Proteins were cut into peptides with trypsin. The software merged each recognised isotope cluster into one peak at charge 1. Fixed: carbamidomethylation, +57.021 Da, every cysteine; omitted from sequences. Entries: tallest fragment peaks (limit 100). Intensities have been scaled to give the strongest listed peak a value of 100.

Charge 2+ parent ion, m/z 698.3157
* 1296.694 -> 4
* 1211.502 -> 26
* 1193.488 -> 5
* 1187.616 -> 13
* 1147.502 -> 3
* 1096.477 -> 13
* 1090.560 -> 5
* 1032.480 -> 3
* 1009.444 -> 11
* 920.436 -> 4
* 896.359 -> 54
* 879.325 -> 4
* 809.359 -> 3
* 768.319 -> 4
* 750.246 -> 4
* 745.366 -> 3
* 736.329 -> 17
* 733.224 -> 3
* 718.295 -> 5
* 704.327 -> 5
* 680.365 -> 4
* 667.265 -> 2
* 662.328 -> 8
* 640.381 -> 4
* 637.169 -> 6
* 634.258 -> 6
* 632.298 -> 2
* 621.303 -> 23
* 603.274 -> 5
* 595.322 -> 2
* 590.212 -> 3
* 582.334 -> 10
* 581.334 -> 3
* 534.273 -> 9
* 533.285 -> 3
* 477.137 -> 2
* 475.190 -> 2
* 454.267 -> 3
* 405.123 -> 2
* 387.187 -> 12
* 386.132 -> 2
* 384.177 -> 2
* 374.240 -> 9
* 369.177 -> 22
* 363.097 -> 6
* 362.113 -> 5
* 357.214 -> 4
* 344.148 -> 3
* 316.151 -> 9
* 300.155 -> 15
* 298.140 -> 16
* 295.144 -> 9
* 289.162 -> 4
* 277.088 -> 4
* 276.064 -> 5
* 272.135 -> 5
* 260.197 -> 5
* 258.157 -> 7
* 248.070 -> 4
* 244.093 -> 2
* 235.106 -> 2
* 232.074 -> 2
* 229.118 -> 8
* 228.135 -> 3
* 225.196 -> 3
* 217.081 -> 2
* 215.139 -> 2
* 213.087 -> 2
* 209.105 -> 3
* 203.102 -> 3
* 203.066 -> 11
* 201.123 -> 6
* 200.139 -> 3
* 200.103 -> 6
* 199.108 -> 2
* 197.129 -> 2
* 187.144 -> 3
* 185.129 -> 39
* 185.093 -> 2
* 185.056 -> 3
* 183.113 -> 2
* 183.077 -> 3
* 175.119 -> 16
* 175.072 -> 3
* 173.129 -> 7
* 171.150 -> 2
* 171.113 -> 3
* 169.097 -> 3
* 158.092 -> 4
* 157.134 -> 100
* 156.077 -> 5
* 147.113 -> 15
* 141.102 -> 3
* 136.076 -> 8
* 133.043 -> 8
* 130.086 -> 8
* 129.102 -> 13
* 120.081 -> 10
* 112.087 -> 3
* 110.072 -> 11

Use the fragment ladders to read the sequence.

The precursor at m/z 698.3157, charge 2+, has a neutral mass of 1394.617 Da.

Beginning at water plus a proton (19.018), read the y ions from the C-terminus:
y1 147.113: +128.095 = K
y2 260.197: +113.084 = L/I
y3 374.240: +114.043 = N
y4 534.273: +160.033 = C(+57.02)
y5 621.303: +87.030 = S
y6 736.329: +115.026 = D
y7 896.359: +160.030 = C(+57.02)
y8 1009.444: +113.085 = L/I
y9 1096.477: +87.033 = S
y10 1211.502: +115.025 = D
What remains between the final y ion and the whole peptide (MH+)? 184.12 = a gap that could be A + L/I

b series (read from the N-terminus; start 1.007, a proton):
b2 185.129: +184.122 = a gap that could be A + L/I
b3 300.155: +115.026 = D
b4 387.187: +87.032 = S

The steps fix <gap 184.122>DSLCDSCNLK, where a mass stands for residues that they leave open. Each L may be isoleucine.

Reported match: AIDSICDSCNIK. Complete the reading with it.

AI weighs 184.121, for the gap of 184.122.
Its calculated mass is 1394.617 Da, and the precursor gives 1394.617.

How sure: 99%
Peak labels:
ion	m/z
y1+	147.113
y2+	260.197
y3+	374.240
y4+	534.273
y5+	621.303
y6+	736.329
y7+	896.359
y8+	1009.444
y9+	1096.477
y10+	1211.502
b2+	185.129
b3+	300.155
b4+	387.187
y1-H2O+	129.102
y1-NH3+	130.086
y3-NH3+	357.214
y10-H2O+	1193.488
b4-H2O+	369.177
a2+	157.134
SI-CO internal	173.129
DS-CO internal	175.072
SI-H2O internal	183.113
DS-H2O internal	185.056
NI-CO internal	200.139
SI internal	201.123
DS internal	203.066
NI internal	228.135
ID internal	229.118
SC internal	248.070
CD internal	276.064
IDS-H2O internal	298.140
IDS internal	316.151
SCN internal	362.113
CDS internal	363.097
DSCN internal	477.137
Imm-C(cam)	133.043